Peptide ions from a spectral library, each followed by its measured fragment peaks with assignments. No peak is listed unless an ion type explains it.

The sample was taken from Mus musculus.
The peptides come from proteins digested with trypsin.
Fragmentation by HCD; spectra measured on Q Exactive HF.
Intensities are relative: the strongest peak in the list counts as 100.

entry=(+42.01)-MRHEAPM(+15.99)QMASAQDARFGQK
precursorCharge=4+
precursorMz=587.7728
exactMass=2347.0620
| ProductMz | rel_int | annotation |
| :-: | :-: | :-: |
| 110.072 | 53 | imm(H) |
| 129.102 | 48 | y1-H2O |
| 130.087 | 34 | y1-NH3 |
| 147.113 | 58 | y1 |
| 200.103 | 26 | int(AQ) |
| 298.634 | 20 | b4++ |
| 334.152 | 44 | b5++ |
| 353.703 | 37 | y6++ |
| 382.679 | 24 | b6++ |
| 456.197 | 23 | b7++ |
| 467.219 | 18 | b3 |
| 520.229 | 27 | b8++ |
| 554.279 | 22 | y10++ |
| 561.264 | 31 | y15+++ |
| 596.262 | 42 | b4 |
| 655.321 | 23 | y12++ |
| 667.297 | 100 | b5 |
| 710.837 | 19 | y13-NH3++ |
| 821.419 | 19 | y7 |
Confidence: high

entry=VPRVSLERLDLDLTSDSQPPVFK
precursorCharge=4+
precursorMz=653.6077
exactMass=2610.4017
| ProductMz | rel_int | annotation |
| :-: | :-: | :-: |
| 101.071 | 10 | imm(Q) |
| 129.102 | 5 | y1-H2O |
| 147.113 | 7 | y1 |
| 187.144 | 52 | int(LT-CO) |
| 203.066 | 8 | int(SD) |
| 215.139 | 19 | int(LT) |
| 216.098 | 6 | int(SQ) |
| 294.181 | 27 | y2 |
| 441.250 | 5 | int(PPVF) |
| 490.301 | 13 | y4 |
| 536.643 | 5 | b14+++ |
| 583.337 | 14 | b10++ |
| 587.355 | 84 | y5 |
| 697.393 | 100 | b12++ |
| 753.935 | 48 | b13++ |
| 795.454 | 19 | b14-H2O++ |
| 802.449 | 7 | y7 |
| 804.459 | 20 | b14++ |
| 838.968 | 6 | b15-H2O++ |
| 847.976 | 8 | b15++ |
| 905.489 | 36 | b16++ |
| 917.470 | 6 | y8 |
| 940.003 | 9 | b17-H2O++ |
| 949.004 | 8 | b17++ |
| 1004.504 | 11 | y9 |
| 1013.035 | 8 | b18++ |
Confidence: high

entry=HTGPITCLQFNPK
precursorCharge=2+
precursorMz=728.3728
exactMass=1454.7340
| ProductMz | rel_int | annotation |
| :-: | :-: | :-: |
| 101.071 | 9 | imm(Q) |
| 110.072 | 100 | imm(H) |
| 120.081 | 27 | imm(F) |
| 129.102 | 26 | y1-H2O |
| 130.086 | 12 | y1-NH3 |
| 147.113 | 28 | y1 |
| 211.119 | 11 | a2 |
| 214.155 | 11 | int(LQ-CO) |
| 226.155 | 12 | y2-H2O |
| 239.114 | 76 | b2 |
| 242.151 | 12 | int(LQ) |
| 244.165 | 60 | y2 |
| 341.182 | 9 | y3-NH3 |
| 358.208 | 11 | y3 |
| 505.278 | 11 | y4 |
| 506.273 | 10 | b5 |
| 719.368 | 61 | p-H2O++ |
| 849.433 | 10 | y7 |
| 933.456 | 9 | b9-H2O |
| 950.477 | 16 | y8 |
| 1160.617 | 16 | y10 |
| 1194.560 | 11 | b11-H2O |
| 1212.575 | 21 | b11 |
| 1217.642 | 49 | y11 |
| 1318.686 | 20 | y12 |
Confidence: high